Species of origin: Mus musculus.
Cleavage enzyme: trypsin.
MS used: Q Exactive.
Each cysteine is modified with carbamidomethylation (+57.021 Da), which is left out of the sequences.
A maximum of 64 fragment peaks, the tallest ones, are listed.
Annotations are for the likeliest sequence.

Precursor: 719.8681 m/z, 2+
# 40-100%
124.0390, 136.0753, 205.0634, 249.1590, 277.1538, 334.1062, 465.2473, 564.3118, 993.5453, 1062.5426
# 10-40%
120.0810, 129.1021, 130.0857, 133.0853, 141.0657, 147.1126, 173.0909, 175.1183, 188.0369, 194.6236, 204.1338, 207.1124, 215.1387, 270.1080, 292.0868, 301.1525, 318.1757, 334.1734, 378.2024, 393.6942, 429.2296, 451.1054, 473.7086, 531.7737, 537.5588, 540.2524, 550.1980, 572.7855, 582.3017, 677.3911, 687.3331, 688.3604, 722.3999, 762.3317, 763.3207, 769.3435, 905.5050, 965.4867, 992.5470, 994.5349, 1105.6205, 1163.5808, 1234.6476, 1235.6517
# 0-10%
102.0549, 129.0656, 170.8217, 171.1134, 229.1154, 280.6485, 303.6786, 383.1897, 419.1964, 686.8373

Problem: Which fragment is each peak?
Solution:
102.05,imm(E)
120.08,imm(F)
129.10,y1-H2O
130.09,y1-NH3
141.07,b2-CH4SO
147.11,y1
204.13,y2
205.06,b2
270.11,b3-CH4SO
301.15,y3-NH3
318.18,y3
334.11,b3
383.19,b4-CH4SO
429.23,LSDL internal
465.25,y4
564.31,y5
677.39,y6
762.33,b7
905.51,y8
1105.62,y10

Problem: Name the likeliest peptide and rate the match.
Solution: GM[+15.9949]ELSDLIVFNGK [secure, 99%]

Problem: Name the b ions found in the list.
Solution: b2, b3 and b7.